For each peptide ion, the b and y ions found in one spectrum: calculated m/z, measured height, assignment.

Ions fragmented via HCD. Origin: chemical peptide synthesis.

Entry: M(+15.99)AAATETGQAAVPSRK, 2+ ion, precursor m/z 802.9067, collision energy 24
[219.080, 149] "b2"
[290.117, 130] "b3"
[361.154, 86] "b4"
[390.246, 23] "y3"
[462.202, 52] "b5"
[487.299, 999] "y4"
[586.367, 149] "y5"
[591.244, 49] "b6"
[622.833, 24] "y12++"
[657.404, 80] "y6"
[658.352, 71] "y13++"
[692.292, 35] "b7"
[693.870, 202] "y14++"
[728.441, 91] "y7"
[729.854, 38] "b15++"
[856.500, 34] "y8"
[877.372, 25] "b9"
[913.521, 122] "y9"
[948.409, 63] "b10"
[1014.569, 185] "y10"
[1019.446, 115] "b11"
[1118.515, 262] "b12"
[1143.612, 144] "y11"
[1244.659, 202] "y12"
[1315.696, 165] "y13"
[1386.734, 62] "y14"

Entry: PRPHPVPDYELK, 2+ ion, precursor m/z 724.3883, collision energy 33
[147.113, 759] "y1"
[254.161, 421] "b2"
[260.197, 999] "y2"
[342.701, 72] "b6++"
[389.239, 38] "y3"
[448.741, 164] "b8++"
[488.273, 312] "b4"
[530.272, 67] "b9++"
[552.303, 304] "y4"
[594.793, 522] "b10++"
[651.336, 126] "b11++"
[675.862, 32] "y11++"
[684.394, 703] "b6"
[764.383, 346] "y6"
[896.474, 527] "b8"
[960.504, 214] "y8"
[1059.537, 85] "b9"
[1188.580, 622] "b10"
[1194.615, 158] "y10"
[1301.664, 190] "b11"

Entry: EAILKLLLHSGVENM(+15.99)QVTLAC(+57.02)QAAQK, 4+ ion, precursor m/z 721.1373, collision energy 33
[147.113, 171] "y1"
[201.087, 174] "b2"
[275.171, 86] "y2"
[314.171, 242] "b3"
[346.208, 221] "y3"
[353.171, 51] "y6++"
[388.690, 41] "y7++"
[417.246, 222] "y4"
[427.255, 82] "b4"
[445.232, 45] "y8++"
[495.755, 39] "y9++"
[506.628, 47] "b14+++"
[545.304, 126] "y5"
[555.640, 326] "b15+++"
[559.850, 27] "b10++"
[598.326, 28] "b16+++"
[631.349, 52] "b17+++"
[637.895, 84] "b12++"
[663.316, 30] "y18+++"
[665.031, 113] "b18+++"
[668.434, 45] "b6"
[702.417, 216] "b13++"
[705.335, 515] "y6"
[726.405, 28] "b20+++"
[759.438, 774] "b14++"
[776.372, 818] "y7"
[781.518, 72] "b7"
[832.956, 340] "b15++"
[889.456, 437] "y8"
[896.985, 285] "b16++"
[946.519, 60] "b17++"
[990.504, 999] "y9"
[997.043, 58] "b18++"
[1031.661, 42] "b9"
[1089.572, 157] "y10"
[1274.783, 32] "b12"